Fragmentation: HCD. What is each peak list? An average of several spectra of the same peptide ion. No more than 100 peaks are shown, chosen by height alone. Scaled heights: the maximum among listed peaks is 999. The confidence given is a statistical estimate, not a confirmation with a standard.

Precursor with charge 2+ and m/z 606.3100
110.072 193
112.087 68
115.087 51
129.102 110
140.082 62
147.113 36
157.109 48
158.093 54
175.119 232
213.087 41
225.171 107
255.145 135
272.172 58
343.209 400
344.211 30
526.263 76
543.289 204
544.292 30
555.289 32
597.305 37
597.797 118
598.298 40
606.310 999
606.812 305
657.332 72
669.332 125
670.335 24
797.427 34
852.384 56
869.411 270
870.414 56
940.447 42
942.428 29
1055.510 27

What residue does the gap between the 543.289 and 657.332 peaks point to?
The difference is 114.043, which corresponds to asparagine (N), residue mass 114.043.

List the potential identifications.
RITGDNPDAPR
Confidence: 99%
Alternatives: -

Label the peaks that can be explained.
606.310,prec++
343.209,y3
606.812,prec++ iso1
869.411,b8
175.119,y1
543.289,b5
255.145,y2-NH3
669.332,y6
597.797,prec-NH3++
526.263,b5-NH3
657.332,b6
112.087,immonium R-NH3
272.172,y2
852.384,b8-NH3
870.414,b8 iso1
158.093,y1-NH3
157.109,y1-H2O
940.447,b9
213.087,int. PD
598.298,prec-NH3++ iso1
597.305,prec-H2O++
555.289,y5
344.211,y3 iso1
544.292,b5 iso1
942.428,y9
1055.510,y10
670.335,y6 iso1

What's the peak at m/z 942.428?
mz=942.428; ion=y9; description=the last 9 residues (TGDNPDAPR), charge 1+